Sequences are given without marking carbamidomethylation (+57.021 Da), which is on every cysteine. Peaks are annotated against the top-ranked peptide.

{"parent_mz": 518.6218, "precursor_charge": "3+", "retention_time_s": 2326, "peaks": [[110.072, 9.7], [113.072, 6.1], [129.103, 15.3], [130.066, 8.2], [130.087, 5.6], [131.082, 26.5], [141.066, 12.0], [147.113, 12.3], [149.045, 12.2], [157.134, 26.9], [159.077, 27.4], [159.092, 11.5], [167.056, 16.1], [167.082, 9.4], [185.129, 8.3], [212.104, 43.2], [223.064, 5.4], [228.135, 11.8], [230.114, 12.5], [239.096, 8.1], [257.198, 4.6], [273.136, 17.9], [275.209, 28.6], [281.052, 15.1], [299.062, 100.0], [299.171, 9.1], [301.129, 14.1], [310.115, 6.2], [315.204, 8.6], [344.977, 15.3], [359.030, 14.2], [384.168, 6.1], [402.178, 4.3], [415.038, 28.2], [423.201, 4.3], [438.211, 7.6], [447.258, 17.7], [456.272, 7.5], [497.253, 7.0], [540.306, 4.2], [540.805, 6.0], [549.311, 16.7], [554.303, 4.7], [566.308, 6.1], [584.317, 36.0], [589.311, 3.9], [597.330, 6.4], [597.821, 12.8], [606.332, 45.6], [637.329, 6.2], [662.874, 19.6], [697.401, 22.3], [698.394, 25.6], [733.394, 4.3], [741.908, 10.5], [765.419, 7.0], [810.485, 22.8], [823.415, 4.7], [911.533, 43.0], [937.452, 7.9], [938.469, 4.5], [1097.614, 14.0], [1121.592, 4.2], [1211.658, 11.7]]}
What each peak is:
606.332 y10^2
212.104 b3-H2O
911.533 y8
584.317 y5
275.209 y2
159.077 b2
157.134 int AI-CO
131.082 a2
698.394 y12^2
810.485 y7
697.401 y6
662.874 y11^2
273.136 int NW-CO
447.258 y4
549.311 y9^2
129.103 y1-H2O
301.129 int NW
1097.614 y9
597.821 y10-NH3^2
230.114 b3
147.113 y1
141.066 b2-H2O
228.135 int IN
1211.658 y10
159.092 imm. W
741.908 y13^2
110.072 imm. H
299.171 int AIN
185.129 int AI
438.211 int HGDK
456.272 y8^2
597.330 y10-H2O^2
310.115 int HGD
566.308 y5-H2O
384.168 int NWT-H2O
130.087 y1-NH3
554.303 b10^2
257.198 y2-H2O
423.201 int IHGD
402.178 int NWT
733.394 y13-NH3^2
540.306 y9-H2O^2
Possible sequences:
1) ASAINWTLIHGDKK, 99%
Mods: none
Precursor mass error: +4.8 ppm
Intensity explained: 69%
Bond coverage: 12 of 13
Protein match: Cytosolic 10-formyltetrahydrofolate dehydrogenase (ALDH1L1, O75891)
Organism: Homo sapiens
Residues whose order the peaks leave open: G11-D12

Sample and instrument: Sample organism: Homo sapiens. Ions fragmented via HCD.